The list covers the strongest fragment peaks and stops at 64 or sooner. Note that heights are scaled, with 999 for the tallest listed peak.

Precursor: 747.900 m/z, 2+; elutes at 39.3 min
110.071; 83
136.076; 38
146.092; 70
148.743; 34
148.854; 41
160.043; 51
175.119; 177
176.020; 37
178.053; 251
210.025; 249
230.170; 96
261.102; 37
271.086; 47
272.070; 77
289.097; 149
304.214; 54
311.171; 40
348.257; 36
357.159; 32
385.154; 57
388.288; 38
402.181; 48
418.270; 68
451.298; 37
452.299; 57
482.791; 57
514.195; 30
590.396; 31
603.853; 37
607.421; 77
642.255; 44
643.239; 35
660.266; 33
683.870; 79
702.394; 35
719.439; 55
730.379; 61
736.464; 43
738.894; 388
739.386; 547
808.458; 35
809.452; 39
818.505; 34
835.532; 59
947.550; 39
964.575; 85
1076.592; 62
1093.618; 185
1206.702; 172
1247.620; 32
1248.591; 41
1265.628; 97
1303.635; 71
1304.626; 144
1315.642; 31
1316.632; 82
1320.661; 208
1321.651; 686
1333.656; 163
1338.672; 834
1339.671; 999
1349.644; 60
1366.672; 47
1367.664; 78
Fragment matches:
* 739.386 = p-NH3++
* 738.894 = p-H2O++
* 1093.618 = y6
* 175.119 = y1
* 1206.702 = y7
* 289.097 = b2
* 964.575 = y5
* 683.870 = y8++
* 607.421 = y2
* 272.070 = b2-NH3
* 418.270 = y4++
* 1076.592 = y6-NH3
* 835.532 = y4
* 385.154 = b3-NH3
* 482.791 = y5++
* 719.439 = y3-NH3
* 402.181 = b3
* 271.086 = b2-H2O
* 642.255 = b5-H2O
* 736.464 = y3
* 947.550 = y5-NH3
* 603.853 = y7++
* 261.102 = a2
* 643.239 = b5-NH3
* 818.505 = y4-NH3
* 660.266 = b5
* 590.396 = y2-NH3
* 514.195 = b4-NH3
Candidate: QC(cam)IEEVEK(tmtpro)R
Confidence in the match: near certain
Other contenders: n/a
PTMs: carbamidomethylation on C2 and a TMTpro tag on K8
Explained intensity: 36%
Bonds covered: 8 of 8
Taxon: Mus musculus

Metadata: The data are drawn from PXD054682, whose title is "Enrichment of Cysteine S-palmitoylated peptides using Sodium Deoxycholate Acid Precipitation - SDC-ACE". Species in the dataset: Acyrthosiphon pisum and Mus musculus. Conditions of this sample: material: tissue membrane protein fraction (pooled TMT mix of six tissues); tmt channels: kidney, heart, brain, liver, brown adipose tissue, white adipose tissue (2 replicates each), tissue mixture; extract: SDC-ACE enriched de-palmitoylated peptides; method: TMTpro labelling, high pH RP fractionation, Orbitrap Exploris 480, HCD; fraction: high pH fraction 05. Proteins were subjected to digestion with trypsin. The technique used to fragment the peptides was HCD.